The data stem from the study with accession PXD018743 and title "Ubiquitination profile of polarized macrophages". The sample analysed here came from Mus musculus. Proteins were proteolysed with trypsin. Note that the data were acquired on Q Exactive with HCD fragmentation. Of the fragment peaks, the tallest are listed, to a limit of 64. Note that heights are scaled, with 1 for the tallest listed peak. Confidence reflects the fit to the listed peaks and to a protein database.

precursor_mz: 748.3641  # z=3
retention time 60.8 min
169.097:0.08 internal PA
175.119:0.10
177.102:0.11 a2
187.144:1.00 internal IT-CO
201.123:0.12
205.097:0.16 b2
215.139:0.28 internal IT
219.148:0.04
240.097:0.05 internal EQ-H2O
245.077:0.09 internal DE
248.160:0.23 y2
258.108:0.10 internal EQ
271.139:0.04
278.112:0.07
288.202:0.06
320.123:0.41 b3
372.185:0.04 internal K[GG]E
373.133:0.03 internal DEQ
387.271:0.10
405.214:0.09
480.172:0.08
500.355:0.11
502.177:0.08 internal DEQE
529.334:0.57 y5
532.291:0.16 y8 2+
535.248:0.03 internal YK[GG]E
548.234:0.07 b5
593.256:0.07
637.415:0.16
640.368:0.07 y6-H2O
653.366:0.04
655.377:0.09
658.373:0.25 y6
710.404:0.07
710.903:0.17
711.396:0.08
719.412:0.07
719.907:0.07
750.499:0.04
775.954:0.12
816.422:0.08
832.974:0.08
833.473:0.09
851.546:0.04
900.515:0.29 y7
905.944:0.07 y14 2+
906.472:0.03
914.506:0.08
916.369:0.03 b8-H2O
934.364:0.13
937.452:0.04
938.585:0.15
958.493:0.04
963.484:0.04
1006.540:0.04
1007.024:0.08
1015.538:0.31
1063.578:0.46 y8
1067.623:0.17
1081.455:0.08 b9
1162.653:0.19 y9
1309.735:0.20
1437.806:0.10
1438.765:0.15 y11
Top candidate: FGDLDEQEFVYK[GG]EPAITK
Probability: 99%
Modifications: a diglycine remnant of ubiquitin on K12
Monoisotopic mass: 2242.0794 Da
Error: -4.0 ppm
Explained intensity: 60%
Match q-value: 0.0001